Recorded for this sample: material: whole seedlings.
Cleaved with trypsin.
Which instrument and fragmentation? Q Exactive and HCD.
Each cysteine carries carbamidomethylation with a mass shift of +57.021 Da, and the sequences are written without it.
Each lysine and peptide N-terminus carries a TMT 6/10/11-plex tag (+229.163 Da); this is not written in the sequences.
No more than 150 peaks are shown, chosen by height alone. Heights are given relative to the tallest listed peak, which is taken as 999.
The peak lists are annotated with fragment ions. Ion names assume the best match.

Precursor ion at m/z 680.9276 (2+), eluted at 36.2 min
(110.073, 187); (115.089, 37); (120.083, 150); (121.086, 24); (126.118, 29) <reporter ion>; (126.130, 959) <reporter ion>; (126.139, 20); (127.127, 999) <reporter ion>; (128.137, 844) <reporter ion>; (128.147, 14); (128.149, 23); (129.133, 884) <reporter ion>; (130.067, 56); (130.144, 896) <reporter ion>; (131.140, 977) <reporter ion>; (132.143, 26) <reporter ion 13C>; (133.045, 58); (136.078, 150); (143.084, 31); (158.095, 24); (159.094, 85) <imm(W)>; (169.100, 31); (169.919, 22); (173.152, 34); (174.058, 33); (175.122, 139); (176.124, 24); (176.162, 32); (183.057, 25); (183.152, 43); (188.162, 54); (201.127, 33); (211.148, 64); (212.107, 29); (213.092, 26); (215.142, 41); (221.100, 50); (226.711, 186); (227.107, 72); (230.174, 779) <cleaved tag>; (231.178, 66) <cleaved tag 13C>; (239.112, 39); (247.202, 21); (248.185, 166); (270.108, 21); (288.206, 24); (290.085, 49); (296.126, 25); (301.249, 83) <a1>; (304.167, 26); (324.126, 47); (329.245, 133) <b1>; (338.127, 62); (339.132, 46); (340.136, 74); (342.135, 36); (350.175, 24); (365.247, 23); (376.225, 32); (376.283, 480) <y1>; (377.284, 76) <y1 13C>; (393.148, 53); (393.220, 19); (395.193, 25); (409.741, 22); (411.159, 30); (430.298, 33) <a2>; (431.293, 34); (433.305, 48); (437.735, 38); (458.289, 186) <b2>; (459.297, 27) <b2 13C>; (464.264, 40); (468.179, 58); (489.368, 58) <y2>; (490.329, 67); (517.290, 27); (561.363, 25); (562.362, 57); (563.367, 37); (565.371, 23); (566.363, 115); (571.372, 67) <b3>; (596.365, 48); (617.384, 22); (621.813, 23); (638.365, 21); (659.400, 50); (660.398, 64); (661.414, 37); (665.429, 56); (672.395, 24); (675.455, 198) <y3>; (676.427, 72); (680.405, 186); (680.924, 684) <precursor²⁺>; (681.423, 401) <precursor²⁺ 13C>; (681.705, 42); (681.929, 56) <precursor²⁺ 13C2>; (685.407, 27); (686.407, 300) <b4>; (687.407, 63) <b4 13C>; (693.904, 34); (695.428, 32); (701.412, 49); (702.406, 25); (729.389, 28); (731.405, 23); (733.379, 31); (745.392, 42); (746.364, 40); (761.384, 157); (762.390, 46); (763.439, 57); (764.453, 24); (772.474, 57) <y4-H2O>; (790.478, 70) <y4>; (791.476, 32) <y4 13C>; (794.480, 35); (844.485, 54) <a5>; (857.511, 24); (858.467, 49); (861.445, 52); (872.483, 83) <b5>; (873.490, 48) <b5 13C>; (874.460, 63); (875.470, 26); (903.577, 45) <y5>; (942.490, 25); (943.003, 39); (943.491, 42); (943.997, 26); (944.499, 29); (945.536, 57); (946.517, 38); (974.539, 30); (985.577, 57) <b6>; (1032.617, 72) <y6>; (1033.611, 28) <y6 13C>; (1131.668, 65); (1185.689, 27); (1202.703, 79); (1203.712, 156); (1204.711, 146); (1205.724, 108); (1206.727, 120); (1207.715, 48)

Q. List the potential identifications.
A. VEIDWIK
ID confidence: 0.99

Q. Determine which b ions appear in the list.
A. b1, b2, b3, b4, b5 and b6.

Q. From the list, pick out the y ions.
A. y1, y2, y3, y4, y5 and y6.

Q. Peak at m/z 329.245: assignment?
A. m/z: 329.245 | Ion: b1 | Description: the first residue (V), charge 1+